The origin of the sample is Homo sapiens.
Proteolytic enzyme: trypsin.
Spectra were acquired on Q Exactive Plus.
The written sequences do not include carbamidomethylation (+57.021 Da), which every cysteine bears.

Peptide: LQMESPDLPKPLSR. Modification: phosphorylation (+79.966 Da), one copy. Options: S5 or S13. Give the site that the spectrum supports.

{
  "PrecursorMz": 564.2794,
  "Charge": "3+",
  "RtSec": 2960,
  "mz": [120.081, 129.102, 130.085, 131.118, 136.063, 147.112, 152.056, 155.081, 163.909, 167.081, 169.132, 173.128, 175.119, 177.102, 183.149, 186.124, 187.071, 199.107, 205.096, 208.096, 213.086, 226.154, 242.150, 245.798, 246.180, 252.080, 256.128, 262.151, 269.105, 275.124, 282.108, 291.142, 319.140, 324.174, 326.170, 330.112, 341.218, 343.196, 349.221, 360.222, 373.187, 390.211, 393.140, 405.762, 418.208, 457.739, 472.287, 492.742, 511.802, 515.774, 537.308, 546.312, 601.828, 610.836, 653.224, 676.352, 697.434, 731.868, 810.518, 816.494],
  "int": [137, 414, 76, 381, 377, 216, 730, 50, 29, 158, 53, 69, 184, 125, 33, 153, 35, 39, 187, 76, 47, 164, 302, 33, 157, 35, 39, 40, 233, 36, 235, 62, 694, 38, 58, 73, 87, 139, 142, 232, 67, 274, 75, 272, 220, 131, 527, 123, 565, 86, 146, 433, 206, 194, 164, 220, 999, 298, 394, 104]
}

Placement on S5 fits y4 at 472.287, y9^2 at 511.802 and y6 at 697.434; placement on S13 does not. The site turns out to be S5: LQMES[+79.9663]PDLPKPLSR.

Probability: 0.99
Marked peaks: 175.119 [y1], 242.150 [b2], 262.151 [y2], 326.170 [int PDL], 349.221 [y6^2], 373.187 [b3], 405.762 [y7^2], 472.287 [y4], 511.802 [y9^2], 546.312 [y10-H3PO4^2], 610.836 [y11-H3PO4^2], 676.352 [y12-H3PO4^2], 697.434 [y6], 810.518 [y7]